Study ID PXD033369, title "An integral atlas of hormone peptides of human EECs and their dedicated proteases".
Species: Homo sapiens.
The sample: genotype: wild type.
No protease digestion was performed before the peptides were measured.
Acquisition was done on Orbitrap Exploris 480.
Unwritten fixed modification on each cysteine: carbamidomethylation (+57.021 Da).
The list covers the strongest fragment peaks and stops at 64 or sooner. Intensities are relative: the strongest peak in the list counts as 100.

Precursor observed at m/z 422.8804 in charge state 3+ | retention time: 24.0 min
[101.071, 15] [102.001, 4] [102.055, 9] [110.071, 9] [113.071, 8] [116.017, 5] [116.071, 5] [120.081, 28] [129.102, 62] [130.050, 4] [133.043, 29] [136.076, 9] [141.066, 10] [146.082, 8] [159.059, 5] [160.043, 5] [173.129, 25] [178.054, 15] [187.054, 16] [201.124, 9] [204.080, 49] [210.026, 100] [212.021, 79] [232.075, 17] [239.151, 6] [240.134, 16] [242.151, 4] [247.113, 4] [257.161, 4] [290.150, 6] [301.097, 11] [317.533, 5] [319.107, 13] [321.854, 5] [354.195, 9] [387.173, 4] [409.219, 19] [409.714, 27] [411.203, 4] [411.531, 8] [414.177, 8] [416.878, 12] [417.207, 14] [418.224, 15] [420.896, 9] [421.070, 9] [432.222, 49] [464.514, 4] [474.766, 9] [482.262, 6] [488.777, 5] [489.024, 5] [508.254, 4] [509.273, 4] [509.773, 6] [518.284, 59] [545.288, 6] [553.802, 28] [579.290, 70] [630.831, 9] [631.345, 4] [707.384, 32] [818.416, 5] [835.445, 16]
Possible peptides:
1. CASLQKFGERA, weak, 50%
2. CASIQKFGERA, weak, 50%
Labelled peaks under the best match: Imm-Q at 101.07, Imm-E at 102.06, Imm-F at 120.08, a1+ at 133.04, SL-CO internal at 173.13, SL internal at 201.12, a2+ at 204.08, b2+ at 232.08, LQ internal at 242.15, QK internal at 257.16, y5++ at 290.15, b3-H2O+ at 301.10, b3+ at 319.11, y6++ at 354.20, y7-H2O++ at 409.22, y7-NH3++ at 409.71, b4-H2O+ at 414.18, parent-H2O+++ at 416.88, parent-NH3+++ at 417.21, y7++ at 418.22, y4+ at 432.22, y8++ at 474.77, y9-H2O++ at 509.27, y9-NH3++ at 509.77, y9++ at 518.28, y10-NH3++ at 545.29, y10++ at 553.80, y5+ at 579.29, y6+ at 707.38, y7-NH3+ at 818.42, y7+ at 835.45